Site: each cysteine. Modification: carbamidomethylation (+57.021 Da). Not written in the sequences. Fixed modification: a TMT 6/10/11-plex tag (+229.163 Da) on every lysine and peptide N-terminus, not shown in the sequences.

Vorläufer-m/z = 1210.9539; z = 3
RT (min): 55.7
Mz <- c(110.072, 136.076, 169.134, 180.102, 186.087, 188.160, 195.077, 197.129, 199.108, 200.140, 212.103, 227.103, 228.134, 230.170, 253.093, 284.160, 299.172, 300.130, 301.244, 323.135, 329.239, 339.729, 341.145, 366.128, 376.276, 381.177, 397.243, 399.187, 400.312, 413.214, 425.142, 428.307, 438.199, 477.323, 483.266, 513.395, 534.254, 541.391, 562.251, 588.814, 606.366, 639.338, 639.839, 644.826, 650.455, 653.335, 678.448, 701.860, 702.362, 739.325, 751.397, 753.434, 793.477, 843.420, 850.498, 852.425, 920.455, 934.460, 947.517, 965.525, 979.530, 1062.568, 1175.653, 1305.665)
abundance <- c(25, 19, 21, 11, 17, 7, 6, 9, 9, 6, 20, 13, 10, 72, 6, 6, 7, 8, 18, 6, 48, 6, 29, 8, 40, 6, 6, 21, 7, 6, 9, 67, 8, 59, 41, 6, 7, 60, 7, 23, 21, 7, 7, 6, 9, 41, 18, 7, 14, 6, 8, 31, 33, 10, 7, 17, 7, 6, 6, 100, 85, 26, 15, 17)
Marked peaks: y1 +K = 376.276, y2 +T = 477.323, y3 +E = 606.366, y4 +F = 753.434, y6 +PE = 979.530, b1 +V = 329.239, b2 +V = 428.307, b3 +L = 541.391, b4 +H = 678.448, b4++ = 339.729, b5 +D = 793.477, b5++ = 397.243, b6 +G = 850.498, b7 +D = 965.525, b7++ = 483.266, b8 +P = 1062.568, b9++ +N = 588.814, b10 +E = 1305.665, b10++ = 653.335, b11++ +P = 701.860, b12++ +V = 751.397, b14++ +SD = 852.425, y8-CH4SO = 1175.653, b7-H2O = 947.517, b10-NH3++ = 644.826, b14-H2O++ = 843.420, a1 = 301.244, a2 = 400.312, a3 = 513.395, a4 = 650.455, int. PV-CO = 169.134, int. NA = 186.087, int. PV = 197.129, int. EP-CO = 199.108, int. IN-CO = 200.140, int. PN = 212.103, int. EP = 227.103, int. IN = 228.134, int. HD = 253.093, int. PVS = 284.160, int. INA = 299.172, int. NAN = 300.130, int. PNE-H2O = 323.135, int. PNE = 341.145, int. SDY = 366.128, int. PVSD = 399.187, int. INAN = 413.214, int. HDGD = 425.142, int. PNEP = 438.199, int. PVSDY = 562.251, imm H = 110.072, imm Y = 136.076, cleaved tag = 230.170
Putative peptide: VVLHDGDPNEPVSDYINANIIM[Oxidation]PEFETK
Chance of being right: 99%
Modified residues: oxidation on M22
Calculated monoisotopic mass: 3629.8329 Da
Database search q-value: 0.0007

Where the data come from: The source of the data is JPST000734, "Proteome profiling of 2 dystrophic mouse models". The specimen is from Mus musculus. Sample details: strain: C57BL/6 background; material: tibialis anterior muscle; health: mixed: healthy and Duchenne muscular dystrophy models; time: 80 weeks of age; multiplexed genotypes: wild type, mdx, mdx52 (3 mice each); fraction: IEF fraction 17. Digestion enzyme: trypsin. Fragmentation by HCD; spectra measured on Q Exactive.